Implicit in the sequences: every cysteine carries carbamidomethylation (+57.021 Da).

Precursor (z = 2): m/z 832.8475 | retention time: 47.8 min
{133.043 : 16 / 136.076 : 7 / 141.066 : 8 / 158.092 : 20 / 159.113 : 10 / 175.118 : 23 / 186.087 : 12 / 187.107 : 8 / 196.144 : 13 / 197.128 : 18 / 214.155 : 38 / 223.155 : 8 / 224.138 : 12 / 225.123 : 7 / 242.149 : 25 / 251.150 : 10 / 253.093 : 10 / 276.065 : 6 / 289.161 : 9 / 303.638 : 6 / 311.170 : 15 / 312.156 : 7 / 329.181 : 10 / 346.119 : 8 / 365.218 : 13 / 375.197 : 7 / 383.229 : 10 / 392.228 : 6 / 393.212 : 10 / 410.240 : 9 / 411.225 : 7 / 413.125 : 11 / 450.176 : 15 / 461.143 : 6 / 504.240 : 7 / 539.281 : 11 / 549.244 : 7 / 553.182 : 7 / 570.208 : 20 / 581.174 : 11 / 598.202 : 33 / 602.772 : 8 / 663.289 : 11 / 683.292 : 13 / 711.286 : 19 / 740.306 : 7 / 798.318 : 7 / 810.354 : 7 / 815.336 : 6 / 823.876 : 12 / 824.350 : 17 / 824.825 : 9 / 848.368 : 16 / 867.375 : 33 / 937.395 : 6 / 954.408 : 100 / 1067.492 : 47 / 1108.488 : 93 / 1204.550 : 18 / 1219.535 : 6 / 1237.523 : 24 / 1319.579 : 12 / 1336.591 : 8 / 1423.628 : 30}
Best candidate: NACDHLSGFNVCN(+0.98)R (prob. 0.98)
Elemental formula: C66H101N23O24S2
Precursor error: -1.6 ppm
Intensity explained: 49%
Protein: Splicing factor 3B subunit 6 (SF3B6, Q9Y3B4)
Organism: Homo sapiens
Observed mass: 1663.680 Da
Residues whose order the peaks leave open: N1-A2, C12-N13
Peak labels: 175.118 -> y1 +R, 450.176 -> y3 +CN(+0.98), 549.244 -> y4 +V, 663.289 -> y5 +N, 810.354 -> y6 +F, 867.375 -> y7 +G, 954.408 -> y8 +S, 1067.492 -> y9 +L, 1204.550 -> y10 +H, 1319.579 -> y11 +D, 740.306 -> y12^2 +C, 186.087 -> b2 +NA, 346.119 -> b3 +C, 461.143 -> b4 +D, 598.202 -> b5 +H, 711.286 -> b6 +L, 798.318 -> b7 +S, 581.174 -> b5-NH3, 158.092 -> a2, 570.208 -> a5, 683.292 -> a6, 223.155 -> int(HL-CO), 251.150 -> int(HL), 253.093 -> int(DH), 276.065 -> int(CD), 413.125 -> int(CDH), 133.043 -> immonium C(cam)

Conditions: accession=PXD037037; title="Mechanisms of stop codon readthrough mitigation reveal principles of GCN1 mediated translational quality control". Species listed for the study: Caenorhabditis elegans and Homo sapiens. Peptides were produced with trypsin as the protease. Tandem mass spectra were obtained on Q Exactive HF by means of HCD fragmentation.